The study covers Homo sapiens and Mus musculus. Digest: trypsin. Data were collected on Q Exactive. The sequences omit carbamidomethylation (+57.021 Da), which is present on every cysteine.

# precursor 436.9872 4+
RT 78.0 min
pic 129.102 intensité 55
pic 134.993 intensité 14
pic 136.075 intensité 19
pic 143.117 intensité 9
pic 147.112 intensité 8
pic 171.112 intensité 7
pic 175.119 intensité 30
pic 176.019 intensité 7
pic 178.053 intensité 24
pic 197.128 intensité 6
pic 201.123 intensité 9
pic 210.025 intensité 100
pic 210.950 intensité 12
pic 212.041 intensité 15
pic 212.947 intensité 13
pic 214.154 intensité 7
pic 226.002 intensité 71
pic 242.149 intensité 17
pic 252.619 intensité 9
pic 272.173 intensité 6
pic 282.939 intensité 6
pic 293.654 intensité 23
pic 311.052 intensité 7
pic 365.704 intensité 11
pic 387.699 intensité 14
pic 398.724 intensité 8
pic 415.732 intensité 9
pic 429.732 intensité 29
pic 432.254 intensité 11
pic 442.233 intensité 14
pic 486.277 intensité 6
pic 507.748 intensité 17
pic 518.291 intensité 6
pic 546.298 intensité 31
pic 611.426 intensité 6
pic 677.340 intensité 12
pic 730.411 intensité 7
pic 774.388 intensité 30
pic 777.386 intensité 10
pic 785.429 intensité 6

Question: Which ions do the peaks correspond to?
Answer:
175.119	y(1) +R
432.254	y(3) +KE
546.298	y(5) +GG
677.340	y(6) +M
774.388	y(7) +P
387.699	y(7)(2+)
252.619	b(5)(2+)
365.704	b(7)(2+) +LL
429.732	b(8)(2+) +Q
486.277	b(9)(2+) +I

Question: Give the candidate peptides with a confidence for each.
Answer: HAGHTLLQIPMGGKER
Certainty: almost certain

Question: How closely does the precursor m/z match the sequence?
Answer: Since the calculated m/z is 436.9873, the error works out to -0.3 ppm.

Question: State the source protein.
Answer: Nitric oxide-associated protein 1 (NOA1, Q8NC60, Homo sapiens), residues 581 to 596.

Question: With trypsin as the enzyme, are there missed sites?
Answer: Yes, 1; the enzyme did not cut after K14.

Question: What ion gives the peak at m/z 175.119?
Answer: The m/z 175.119 peak is y(1), meaning the last residue (R), charge 1+.